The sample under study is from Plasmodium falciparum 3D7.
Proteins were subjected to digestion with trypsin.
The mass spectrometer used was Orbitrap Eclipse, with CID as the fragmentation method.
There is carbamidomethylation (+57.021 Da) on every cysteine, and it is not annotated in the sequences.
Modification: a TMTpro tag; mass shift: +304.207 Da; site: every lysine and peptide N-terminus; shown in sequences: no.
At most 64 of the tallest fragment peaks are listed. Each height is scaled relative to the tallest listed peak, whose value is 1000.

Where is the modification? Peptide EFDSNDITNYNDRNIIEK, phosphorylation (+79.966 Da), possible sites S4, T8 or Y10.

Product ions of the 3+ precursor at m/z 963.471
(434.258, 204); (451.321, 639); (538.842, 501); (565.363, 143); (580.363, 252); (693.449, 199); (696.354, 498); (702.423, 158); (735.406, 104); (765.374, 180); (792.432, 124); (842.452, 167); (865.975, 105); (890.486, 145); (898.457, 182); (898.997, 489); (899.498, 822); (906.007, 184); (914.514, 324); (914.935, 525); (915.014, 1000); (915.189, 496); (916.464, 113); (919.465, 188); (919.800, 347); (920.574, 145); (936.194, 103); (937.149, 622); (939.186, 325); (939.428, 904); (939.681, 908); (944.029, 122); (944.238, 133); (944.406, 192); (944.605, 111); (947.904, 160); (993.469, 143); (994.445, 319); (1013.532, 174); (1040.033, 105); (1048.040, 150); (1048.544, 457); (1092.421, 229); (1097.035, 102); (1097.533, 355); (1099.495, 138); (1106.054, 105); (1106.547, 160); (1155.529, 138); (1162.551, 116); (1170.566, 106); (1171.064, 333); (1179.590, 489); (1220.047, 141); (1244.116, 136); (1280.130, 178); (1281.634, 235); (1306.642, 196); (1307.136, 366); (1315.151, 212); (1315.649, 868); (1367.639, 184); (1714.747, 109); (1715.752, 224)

Assigned site S4: EFDS(+79.97)NDITNYNDRNIIEK. Checked against y(12)^2 at 898.997, y(14)^2 at 1013.532 and b(6) at 1092.421: S4 fits, no fit for T8. S4, not Y10, is consistent with y(12)^2 at 898.997, y(14)^2 at 1013.532 and b(6) at 1092.421.

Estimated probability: 0.99
Fragment matches: 434.258 b(1); 451.321 y(1); 538.842 y(6)^2; 580.363 y(2); 693.449 y(3); 696.354 b(3); 765.374 b(4)-H3PO4; 842.452 y(11)^2; 890.486 y(12)-NH3^2; 898.997 y(12)^2; 899.498 y(12)^2 iso1; 920.574 y(5); 994.445 b(6)-H3PO4; 1013.532 y(14)^2; 1048.040 y(15)-H3PO4^2; 1092.421 b(6); 1097.035 y(15)^2; 1170.566 b(17)-H3PO4^2; 1714.747 b(12)-H3PO4; 1715.752 b(12)-H3PO4 iso1